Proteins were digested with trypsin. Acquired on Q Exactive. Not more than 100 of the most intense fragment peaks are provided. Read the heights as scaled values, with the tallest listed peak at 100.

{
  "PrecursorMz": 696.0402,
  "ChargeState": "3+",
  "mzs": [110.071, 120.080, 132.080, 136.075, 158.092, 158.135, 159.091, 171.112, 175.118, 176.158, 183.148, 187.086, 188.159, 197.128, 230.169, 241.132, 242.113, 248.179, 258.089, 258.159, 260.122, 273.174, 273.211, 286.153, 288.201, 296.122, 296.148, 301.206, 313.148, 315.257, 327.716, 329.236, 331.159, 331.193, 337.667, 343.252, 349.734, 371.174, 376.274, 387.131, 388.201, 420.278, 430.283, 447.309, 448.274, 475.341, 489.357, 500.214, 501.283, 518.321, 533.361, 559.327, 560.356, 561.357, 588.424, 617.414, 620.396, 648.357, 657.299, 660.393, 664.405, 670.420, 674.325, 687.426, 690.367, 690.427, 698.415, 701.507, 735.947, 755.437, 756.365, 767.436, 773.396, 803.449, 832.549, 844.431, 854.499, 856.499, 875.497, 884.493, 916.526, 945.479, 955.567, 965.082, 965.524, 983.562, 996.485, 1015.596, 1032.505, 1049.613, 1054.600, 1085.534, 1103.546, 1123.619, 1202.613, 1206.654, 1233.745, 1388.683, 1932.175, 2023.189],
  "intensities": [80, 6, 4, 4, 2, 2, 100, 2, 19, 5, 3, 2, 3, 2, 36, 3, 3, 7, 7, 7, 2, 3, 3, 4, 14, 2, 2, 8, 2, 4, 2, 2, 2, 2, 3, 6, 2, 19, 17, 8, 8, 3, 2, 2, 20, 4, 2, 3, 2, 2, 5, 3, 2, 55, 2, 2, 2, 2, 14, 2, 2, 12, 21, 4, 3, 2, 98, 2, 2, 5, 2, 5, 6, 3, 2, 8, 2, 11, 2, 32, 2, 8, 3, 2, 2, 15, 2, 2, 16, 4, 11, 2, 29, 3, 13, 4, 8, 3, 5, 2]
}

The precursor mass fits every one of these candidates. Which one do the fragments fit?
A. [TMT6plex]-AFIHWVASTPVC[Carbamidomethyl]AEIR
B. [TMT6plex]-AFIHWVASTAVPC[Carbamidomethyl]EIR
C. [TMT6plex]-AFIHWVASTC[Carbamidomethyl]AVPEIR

[TMT6plex]-AFIHWVASTAVPC[Carbamidomethyl]EIR, choice B. The number of matched b and y ions is 15 for A, 18 for B and 15 for C.

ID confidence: secure
Peak labels:
- imm. H, 110.07
- imm. F, 120.08
- y1-NH3, 158.09
- imm. W, 159.09
- internal VA, 171.11
- y1, 175.12
- internal VP, 197.13
- intact tag, 230.17
- internal AST-H2O, 242.11
- internal PC[Carbamidomethyl], 258.09
- internal WV-CO, 258.16
- internal AST, 260.12
- a1, 273.21
- internal WV, 286.15
- y2, 288.20
- b1, 301.21
- internal ASTA, 331.16
- y5++, 337.67
- internal PC[Carbamidomethyl]E, 387.13
- a2, 420.28
- b2, 448.27
- internal PC[Carbamidomethyl]EI, 500.21
- a3, 533.36
- b3, 561.36
- b10-H2O++, 648.36
- y5-NH3, 657.30
- a4, 670.42
- y5, 674.33
- prec-NH3+++, 690.37
- b4, 698.42
- y6-NH3, 756.37
- y6, 773.40
- y7, 844.43
- a5, 856.50
- b5, 884.49
- y8, 945.48
- a6, 955.57
- b6, 983.56
- y9, 1032.51
- b7, 1054.60
- y10-H2O, 1085.53
- y10, 1103.55
- b8-H2O, 1123.62
- y11, 1202.61
- y12, 1388.68